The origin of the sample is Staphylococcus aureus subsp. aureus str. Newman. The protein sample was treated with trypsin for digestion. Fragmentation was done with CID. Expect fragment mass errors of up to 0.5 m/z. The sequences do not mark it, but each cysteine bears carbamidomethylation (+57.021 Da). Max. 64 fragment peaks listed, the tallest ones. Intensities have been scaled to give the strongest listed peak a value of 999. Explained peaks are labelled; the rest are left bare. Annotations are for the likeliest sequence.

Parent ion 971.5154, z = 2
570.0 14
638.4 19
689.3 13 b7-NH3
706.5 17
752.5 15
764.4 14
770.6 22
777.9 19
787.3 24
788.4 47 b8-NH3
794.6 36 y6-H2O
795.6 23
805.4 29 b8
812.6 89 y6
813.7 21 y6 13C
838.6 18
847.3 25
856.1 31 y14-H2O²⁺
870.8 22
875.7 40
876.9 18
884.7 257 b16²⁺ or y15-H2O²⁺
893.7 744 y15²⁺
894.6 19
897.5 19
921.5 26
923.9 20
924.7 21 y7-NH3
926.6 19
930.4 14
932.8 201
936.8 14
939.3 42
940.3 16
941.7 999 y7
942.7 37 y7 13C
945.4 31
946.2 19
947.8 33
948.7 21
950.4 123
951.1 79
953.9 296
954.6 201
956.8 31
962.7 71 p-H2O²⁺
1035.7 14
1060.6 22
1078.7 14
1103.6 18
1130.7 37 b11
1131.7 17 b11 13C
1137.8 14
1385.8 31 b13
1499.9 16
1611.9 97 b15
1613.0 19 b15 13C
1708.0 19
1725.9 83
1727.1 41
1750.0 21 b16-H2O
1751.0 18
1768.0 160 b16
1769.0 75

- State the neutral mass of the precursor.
  1941.016 Da, calculated as (m/z − 1.00728) × 2.

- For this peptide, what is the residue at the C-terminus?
  That is arginine (R).

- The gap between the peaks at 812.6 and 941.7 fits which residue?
  Observed 129.1, residue mass 129.0, matched to glutamate (E).

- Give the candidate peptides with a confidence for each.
  VGGSNYQVPVEVRPERR
P(correct): 0.99

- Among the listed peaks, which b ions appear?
  b8, b11, b13, b15 and b16.

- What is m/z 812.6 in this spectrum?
  The ion at m/z 812.6 is y6, corresponding to the last 6 residues (VRPERR), charge 1+.

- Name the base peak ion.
  The ion observed at m/z 941.7 is y7. It represents the last 7 residues (EVRPERR), charge 1+.

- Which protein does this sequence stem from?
  Small ribosomal subunit protein uS7 (rpsG, A6QEJ8), residues 80 to 96.